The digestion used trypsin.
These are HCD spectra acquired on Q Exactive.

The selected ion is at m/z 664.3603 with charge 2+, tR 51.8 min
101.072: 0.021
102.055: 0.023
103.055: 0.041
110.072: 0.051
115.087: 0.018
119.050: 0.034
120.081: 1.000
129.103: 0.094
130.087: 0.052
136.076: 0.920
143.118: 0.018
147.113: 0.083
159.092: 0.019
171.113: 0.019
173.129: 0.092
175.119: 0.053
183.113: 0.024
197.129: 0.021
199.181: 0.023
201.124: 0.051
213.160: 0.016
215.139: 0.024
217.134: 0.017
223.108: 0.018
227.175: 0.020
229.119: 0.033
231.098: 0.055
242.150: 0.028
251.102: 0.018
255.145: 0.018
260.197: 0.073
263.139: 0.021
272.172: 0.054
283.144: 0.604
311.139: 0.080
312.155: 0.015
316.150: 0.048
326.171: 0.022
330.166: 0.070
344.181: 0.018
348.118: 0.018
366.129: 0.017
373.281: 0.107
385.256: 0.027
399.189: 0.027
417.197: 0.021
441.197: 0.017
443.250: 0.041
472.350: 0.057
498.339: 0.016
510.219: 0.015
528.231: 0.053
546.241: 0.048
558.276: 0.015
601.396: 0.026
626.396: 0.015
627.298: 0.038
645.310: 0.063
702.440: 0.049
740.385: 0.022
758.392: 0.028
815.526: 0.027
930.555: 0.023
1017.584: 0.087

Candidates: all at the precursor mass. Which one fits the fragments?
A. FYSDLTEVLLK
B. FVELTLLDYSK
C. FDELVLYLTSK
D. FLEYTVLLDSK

A, peptide FYSDLTEVLLK.

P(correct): 0.99
Fragment ions: y1 147.11, y2 260.20, y3 373.28, y4 472.35, y5 601.40, y6 702.44, y7 815.53, y8 930.56, y9 1017.58, b2 311.14, y1-18 129.10, y1-17 130.09, a2 283.14, LT-18 internal 197.13, LL-28 internal 199.18, VL internal 213.16, LT internal 215.14, YS-28 internal 223.11, LL internal 227.18, DL internal 229.12, TE internal 231.10, YS internal 251.10, DLT-18 internal 312.16, LTE-18 internal 326.17, DLT internal 330.17, LTE internal 344.18, YSD-18 internal 348.12, YSD internal 366.13, SDLT internal 417.20, LTEV internal 443.25, Imm-E 102.06, Imm-F 120.08, Imm-Y 136.08
Probable co-eluting peptide: SLDATTSDSEQLLQILPR (3+, m/z 663.02): y1 175.12, b2 201.12, y2 272.17, b3 316.15, y3 385.26, y4 498.34, y5 626.40